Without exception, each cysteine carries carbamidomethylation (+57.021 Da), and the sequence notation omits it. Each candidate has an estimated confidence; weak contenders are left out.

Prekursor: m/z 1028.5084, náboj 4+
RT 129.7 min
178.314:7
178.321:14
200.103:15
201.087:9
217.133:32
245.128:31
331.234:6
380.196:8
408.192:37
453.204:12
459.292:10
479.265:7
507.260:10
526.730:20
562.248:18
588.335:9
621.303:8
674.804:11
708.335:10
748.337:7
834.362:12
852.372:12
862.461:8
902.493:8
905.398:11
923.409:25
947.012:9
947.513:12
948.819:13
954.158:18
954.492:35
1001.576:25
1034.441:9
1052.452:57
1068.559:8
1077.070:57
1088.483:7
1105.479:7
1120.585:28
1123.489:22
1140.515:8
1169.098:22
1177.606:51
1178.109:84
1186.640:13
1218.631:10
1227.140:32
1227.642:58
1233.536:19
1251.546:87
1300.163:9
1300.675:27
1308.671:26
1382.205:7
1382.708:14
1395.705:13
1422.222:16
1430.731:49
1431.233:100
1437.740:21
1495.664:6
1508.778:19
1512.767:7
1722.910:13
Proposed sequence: YPTAGSSTSAEAQPFYVNSPYGITLAHNGNLTNVEQLAK
Chance of being right: 75%
Close rivals: PYTAGSSTSAEAQPFYVNSPYGITLAHNGNLTNVEQLAK (confidence 25%)
Precursor neutral mass: 4110.004 Da
Annotation for the leading candidate: 1431.233 y26++ isotope, 1251.546 b13, 1178.109 y22++ isotope, 1227.642 y23++ isotope, 1052.452 b11, 1077.070 y20++, 1177.606 y22++, 1430.731 y26++, 408.192 int(PFY), 954.492 y26+++ isotope, 217.133 int(PF-CO), 1227.140 y23++, 245.128 int(PF), 1120.585 y21++, 1300.675 y12, 1308.671 y24++, 923.409 b10, 1123.489 b12, 1169.098 y22-NH3++, 1437.740 y13, 1233.536 b13-H2O, 1508.778 y14, 954.158 y26+++, 1422.222 y26-NH3++, 200.103 int(AQ), 1382.708 y25++ isotope, 1186.640 y11, 1722.910 y16, 834.362 b9-H2O, 947.513 y18++ isotope, 852.372 b9, 905.398 b10-H2O, 507.260 int(PFYV), 459.292 y4, 708.335 int(PFYVNS), 1218.631 y23-NH3++, 1300.163 y24-NH3++, 201.087 int(AE), 1034.441 b11-H2O, 947.012 y18++, 588.335 y5, 902.493 y8, 621.303 int(PFYVN), 1068.559 y20-NH3++, 1382.205 y25++, 1105.479 b12-H2O, 1495.664 b15, 331.234 y3

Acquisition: Recorded for this sample: organism: Homo sapiens; method: Orbitrap Fusion Lumos, trypsin digest, EThcD. Proteins were cut into peptides with trypsin. Fragmentation | HCD.